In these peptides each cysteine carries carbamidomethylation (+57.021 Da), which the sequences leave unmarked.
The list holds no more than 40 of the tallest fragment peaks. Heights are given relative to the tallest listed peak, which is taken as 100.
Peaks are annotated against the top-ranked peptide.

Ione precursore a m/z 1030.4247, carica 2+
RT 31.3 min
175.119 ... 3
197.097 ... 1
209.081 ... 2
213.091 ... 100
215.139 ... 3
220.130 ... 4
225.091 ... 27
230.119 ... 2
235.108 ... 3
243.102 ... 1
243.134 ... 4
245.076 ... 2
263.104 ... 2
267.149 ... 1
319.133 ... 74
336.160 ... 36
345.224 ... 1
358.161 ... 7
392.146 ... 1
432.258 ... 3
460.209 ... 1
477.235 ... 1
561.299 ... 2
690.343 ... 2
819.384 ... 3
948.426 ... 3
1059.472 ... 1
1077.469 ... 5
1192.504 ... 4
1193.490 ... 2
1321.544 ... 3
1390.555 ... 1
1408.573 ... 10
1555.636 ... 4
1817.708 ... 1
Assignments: 175.119: y1+ +R, 345.224: y3+ +GL, 432.258: y4+ +S, 561.299: y5+ +E, 690.343: y6+ +E, 819.384: y7+ +E, 948.426: y8+ +E, 1077.469: y9+ +E, 1192.504: y10+ +D, 1321.544: y11+ +E, 1408.573: y12+ +S, 1555.636: y13+ +F, 243.134: b2+ +LE, 358.161: b3+ +D, 1390.555: y12-H2O+, 215.139: a2+
Putative peptide: LEDFFSEDEEEEESGLR [fairly high, 90%]
Modifications: none | Calculated mass: 2058.8542 Da | Precursor mass error: -9.4 ppm | Share of listed intensity explained: 18% | Bond coverage: 14 of 16 | Stretches of unproven order: L1-E2, G15-L16

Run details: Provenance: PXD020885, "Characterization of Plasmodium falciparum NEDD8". Biological source: Saccharomyces cerevisiae. The study asks whether Plasmodium falciparum NEDD8 is a functional NEDD8 that conjugates to cullins. HA-tagged PfNEDD8 or yeast Rub1 was expressed in a Saccharomyces cerevisiae rub1 deletion strain, and anti-HA immunoprecipitates were analysed by mass spectrometry in three independent experiments. Immunoprecipitates from the wild type strain served as the negative control. Sample details: strain: BY4741; material: anti-HA immunoprecipitate of cell lysate; genotype: rub1 deletion expressing HA-tagged P. falciparum NEDD8; treatment: anti-HA immunoprecipitation; medium: YPD; extract: in-gel tryptic digest. Proteolysis was carried out with trypsin. Setup: Q Exactive HF, HCD.